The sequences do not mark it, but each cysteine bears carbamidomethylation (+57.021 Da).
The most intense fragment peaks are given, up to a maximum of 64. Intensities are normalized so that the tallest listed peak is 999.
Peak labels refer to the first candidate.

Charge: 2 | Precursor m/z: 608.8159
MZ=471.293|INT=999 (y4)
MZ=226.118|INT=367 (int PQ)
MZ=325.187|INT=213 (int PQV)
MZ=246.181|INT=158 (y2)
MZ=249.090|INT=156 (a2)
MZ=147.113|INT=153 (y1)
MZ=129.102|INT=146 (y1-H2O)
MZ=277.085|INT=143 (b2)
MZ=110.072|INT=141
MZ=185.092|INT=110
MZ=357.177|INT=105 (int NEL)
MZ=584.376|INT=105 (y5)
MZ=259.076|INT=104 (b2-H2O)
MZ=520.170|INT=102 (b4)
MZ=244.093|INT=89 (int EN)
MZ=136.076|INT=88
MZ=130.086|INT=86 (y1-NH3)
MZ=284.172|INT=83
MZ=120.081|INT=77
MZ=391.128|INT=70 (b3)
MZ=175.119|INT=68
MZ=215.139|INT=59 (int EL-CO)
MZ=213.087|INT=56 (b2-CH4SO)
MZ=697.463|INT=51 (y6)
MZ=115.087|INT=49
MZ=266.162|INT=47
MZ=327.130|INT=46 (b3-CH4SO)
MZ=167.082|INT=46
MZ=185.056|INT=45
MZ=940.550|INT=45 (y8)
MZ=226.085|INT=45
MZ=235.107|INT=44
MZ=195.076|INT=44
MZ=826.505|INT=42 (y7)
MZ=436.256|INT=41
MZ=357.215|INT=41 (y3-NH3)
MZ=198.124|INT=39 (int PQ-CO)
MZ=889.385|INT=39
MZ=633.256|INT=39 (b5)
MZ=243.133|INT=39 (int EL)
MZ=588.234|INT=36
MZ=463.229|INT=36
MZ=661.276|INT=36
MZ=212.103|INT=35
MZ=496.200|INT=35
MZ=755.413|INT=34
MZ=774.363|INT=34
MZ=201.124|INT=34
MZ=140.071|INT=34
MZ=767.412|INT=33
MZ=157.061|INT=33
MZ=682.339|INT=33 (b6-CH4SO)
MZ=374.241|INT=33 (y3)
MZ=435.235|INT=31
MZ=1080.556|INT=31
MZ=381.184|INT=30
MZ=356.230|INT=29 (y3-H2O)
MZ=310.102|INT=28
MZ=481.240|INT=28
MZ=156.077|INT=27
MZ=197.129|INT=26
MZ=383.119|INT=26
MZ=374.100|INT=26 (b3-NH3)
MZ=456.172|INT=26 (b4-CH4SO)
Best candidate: M[+15.9949]ENELIPQVK
Probability: 0.99
Molecular formula: C52H89N13O18S | Mass error: +0.3 ppm | Share of listed intensity explained: 70% | Neutral mass: 1215.617 Da

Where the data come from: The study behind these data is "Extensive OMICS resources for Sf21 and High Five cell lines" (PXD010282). Species listed for the study: Spodoptera frugiperda and Trichoplusia ni. Sample conditions: strain: Sf21; material: cells; extract: tryptic peptides, high pH reversed-phase prefractionated; method: MaxQuant Andromeda peak list, HCD FTMS. Protease: trypsin. Note that fragments of known charge are reported as if singly charged.